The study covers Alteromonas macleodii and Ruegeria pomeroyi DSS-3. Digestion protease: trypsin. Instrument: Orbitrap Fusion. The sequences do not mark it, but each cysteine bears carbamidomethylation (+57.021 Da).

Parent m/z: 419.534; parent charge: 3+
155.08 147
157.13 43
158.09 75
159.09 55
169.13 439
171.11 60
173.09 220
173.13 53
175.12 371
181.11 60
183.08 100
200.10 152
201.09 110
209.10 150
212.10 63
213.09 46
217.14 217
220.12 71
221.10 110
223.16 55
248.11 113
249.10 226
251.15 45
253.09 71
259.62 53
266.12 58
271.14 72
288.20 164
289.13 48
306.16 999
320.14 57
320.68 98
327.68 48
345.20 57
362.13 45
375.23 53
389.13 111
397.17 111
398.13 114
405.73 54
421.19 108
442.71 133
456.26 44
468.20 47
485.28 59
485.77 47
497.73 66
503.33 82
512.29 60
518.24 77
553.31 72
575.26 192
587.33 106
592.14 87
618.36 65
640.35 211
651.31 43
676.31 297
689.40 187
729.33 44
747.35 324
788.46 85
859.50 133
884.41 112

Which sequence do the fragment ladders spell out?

Precursor: m/z 419.534; charge: 3+; neutral mass: 1255.580 Da.

With water plus a proton (19.018) as the starting point, the y ladder from the C-terminus reads:
y1 175.12: +156.10 = R
y2 306.16: +131.04 = M
y3 421.19: +115.03 = D
y4 518.24: +97.05 = P
y5 575.26: +57.02 = G
y6 676.31: +101.05 = T
y7 747.35: +71.04 = A
y8 884.41: +137.06 = H
Gap from the last y ion to MH+: 372.18 = perhaps W + W

These singly charged ions give only part of the sequence: (372.18 Da)HATGPDMR.

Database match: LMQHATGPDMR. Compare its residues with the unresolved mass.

LMQ accounts for the 372.18 gap (calc. 372.183).
Whole peptide: calculated 1255.580 Da, measured 1255.580.

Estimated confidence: 99%
Matched peaks: 175.12 = y1 +R; 306.16 = y2 +M; 421.19 = y3 +D; 518.24 = y4 +P; 259.62 = y4++; 575.26 = y5 +G; 676.31 = y6 +T; 747.35 = y7 +A; 884.41 = y8 +H; 442.71 = y8++; 158.09 = y1-NH3; 289.13 = y2-NH3; 729.33 = y7-H2O; 497.73 = y9-H2O++; 217.14 = a2; 155.08 = GP internal; 173.09 = AT internal; 181.11 = HA-CO internal; 209.10 = HA internal; 213.09 = PD internal; 266.12 = QH internal; 397.17 = MQH internal; 468.20 = MQHA internal